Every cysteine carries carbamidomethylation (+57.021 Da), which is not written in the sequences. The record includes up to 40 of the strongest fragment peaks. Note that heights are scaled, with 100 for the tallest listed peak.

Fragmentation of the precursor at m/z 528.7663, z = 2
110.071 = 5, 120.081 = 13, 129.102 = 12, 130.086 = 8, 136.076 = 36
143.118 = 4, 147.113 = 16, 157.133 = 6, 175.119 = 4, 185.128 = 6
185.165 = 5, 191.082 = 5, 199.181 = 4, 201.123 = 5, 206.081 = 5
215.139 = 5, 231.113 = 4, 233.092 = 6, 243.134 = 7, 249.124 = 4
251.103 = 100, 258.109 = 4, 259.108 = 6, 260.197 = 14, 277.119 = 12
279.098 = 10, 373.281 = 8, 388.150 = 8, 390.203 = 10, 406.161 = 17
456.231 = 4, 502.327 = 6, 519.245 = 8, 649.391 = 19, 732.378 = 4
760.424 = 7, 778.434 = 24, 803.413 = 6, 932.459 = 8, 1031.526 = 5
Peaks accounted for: 147.113: y1, 260.197: y2, 373.281: y3, 502.327: y4, 649.391: y5, 778.434: y6, 279.098: b2, 129.102: y1-H2O, 130.086: y1-NH3, 760.424: y6-H2O, 251.103: a2, 215.139: int(EL-CO), 243.134: int(EL), 249.124: int(EF-CO), 259.108: int(EF-H2O), 277.119: int(EF), 388.150: int(EFE-H2O), 390.203: int(FEL), 406.161: int(EFE), 519.245: int(EFEL), 120.081: immonium F, 136.076: immonium Y
Proposed peptides:
1. DYEFELIK (0.99)
Molecular formula: C50H73N9O16 | Calculated monoisotopic mass: 1055.5175 Da | Precursor error: +0.5 ppm | Cleavages seen: 6 of 7 | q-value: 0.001
Likely interfering peptide: IAAEGLVEAYIHSGR [z=3] - 175.119: y1, 185.128: b2, 456.231: y4, 732.378: y6, 803.413: y7, 932.459: y8, 1031.526: y9

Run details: Digest: trypsin. Instrument: Orbitrap Exploris 480 (fragmentation by HCD).